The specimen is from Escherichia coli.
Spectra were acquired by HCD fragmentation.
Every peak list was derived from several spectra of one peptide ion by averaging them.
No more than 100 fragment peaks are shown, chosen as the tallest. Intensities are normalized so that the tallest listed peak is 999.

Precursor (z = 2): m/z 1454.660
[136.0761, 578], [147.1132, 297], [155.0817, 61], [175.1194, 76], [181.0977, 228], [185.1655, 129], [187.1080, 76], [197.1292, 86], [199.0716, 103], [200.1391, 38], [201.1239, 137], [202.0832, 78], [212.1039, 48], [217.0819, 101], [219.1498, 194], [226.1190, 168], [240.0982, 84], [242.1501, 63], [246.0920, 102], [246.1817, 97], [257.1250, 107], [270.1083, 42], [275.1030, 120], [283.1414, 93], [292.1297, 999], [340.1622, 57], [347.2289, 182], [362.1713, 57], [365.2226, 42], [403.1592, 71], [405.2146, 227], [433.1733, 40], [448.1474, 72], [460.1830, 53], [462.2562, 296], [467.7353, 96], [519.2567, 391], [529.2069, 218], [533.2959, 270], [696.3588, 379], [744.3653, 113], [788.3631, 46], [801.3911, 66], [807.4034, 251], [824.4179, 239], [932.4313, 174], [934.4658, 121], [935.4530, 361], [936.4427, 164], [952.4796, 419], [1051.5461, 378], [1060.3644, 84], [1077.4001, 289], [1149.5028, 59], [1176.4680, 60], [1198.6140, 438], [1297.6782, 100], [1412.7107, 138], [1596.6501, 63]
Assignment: YQLNPQGMDTSNM[+15.9949]DVFVQQYADTVK - 80% / YQLNPQGM[+15.9949]DTSNMDVFVQQYADTVK - 15%
These differ only in where the modification sits.
Source protein: Thiol:disulfide interchange protein DsbA (dsbA, P0AEG4)
Residues: 178-202
Organism: Escherichia coli
Peaks accounted for, assuming the first:
  147.11 y1
  246.18 y2
  347.23 y3
  462.26 y4
  533.30 y5
  696.36 y6
  824.42 y7
  952.48 y8
  1051.55 y9
  1198.61 y10
  1297.68 y11
  1412.71 y12
  292.13 b2
  405.21 b3
  519.26 b4
  744.37 b6
  801.39 b7
  932.43 b8
  934.47 y8-H2O
  935.45 y8-NH3
  275.10 b2-NH3
  199.07 internal-DT-H2O
  201.12 internal-TV
  202.08 internal-SN
  212.10 internal-NP
  217.08 internal-DT
  226.12 internal-PQ
  242.15 internal-QL
  257.13 internal-QQ
  283.14 internal-PQG
  340.16 internal-NPQ
  362.17 internal-DVF
  529.21 internal-PQGMD
  136.08 Imm-Y
  936.44 y8-NH3 isotope